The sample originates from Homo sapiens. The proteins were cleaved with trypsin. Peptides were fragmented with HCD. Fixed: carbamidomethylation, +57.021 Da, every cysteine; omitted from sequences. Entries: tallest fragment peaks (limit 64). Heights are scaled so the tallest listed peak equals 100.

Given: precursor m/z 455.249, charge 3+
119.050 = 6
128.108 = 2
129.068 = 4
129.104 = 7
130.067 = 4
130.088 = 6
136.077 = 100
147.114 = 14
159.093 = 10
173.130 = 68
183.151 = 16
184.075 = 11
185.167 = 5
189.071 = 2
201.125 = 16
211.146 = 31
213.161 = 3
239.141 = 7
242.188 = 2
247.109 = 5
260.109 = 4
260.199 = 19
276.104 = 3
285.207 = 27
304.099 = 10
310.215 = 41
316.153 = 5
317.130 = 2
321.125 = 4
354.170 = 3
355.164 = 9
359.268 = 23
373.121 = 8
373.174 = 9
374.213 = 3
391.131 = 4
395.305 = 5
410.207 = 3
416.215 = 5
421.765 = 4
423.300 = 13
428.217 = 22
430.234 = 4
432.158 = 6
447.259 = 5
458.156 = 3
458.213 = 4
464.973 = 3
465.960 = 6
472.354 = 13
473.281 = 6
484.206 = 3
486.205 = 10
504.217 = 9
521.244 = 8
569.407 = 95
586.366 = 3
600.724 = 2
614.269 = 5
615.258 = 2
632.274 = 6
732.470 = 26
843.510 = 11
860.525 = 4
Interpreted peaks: y1 (147.114) | y2 (260.199) | y3 (359.268) | y4 (472.354) | y5 (569.407) | y5²⁺ (285.207) | y6 (732.470) | y7 (860.525) | b2 (201.125) | b3 (316.153) | b4 (373.174) | b5 (504.217) | b6 (632.274) | y1-H2O (129.104) | y1-NH3 (130.088) | y2-H2O (242.188) | y7-NH3 (843.510) | b4-H2O (355.164) | b5-H2O (486.205) | b6-H2O (614.269) | a2 (173.130) | internal PI-CO (183.151) | internal IV-CO (185.167) | internal GM (189.071) | internal PI (211.146) | internal IV (213.161) | internal MQ (260.109) | internal DGM (304.099) | internal PIV (310.215) | internal GMQ (317.130) | internal YPI (374.213) | internal PIVI (423.300) | internal DGMQ (432.158) | internal YPIV (473.281) | immonium Y (136.077)
Suggested sequence: SIDGMQYPIVIK
Conf.: high, 99%
Modified residues: none
Calculated mass: 1362.7217 Da
Bonds covered: 10 of 11
Protein: L-2-hydroxyglutarate dehydrogenase, mitochondrial (L2HGDH, Q9H9P8)
Organism: Homo sapiens
Measured neutral mass: 1362.725 Da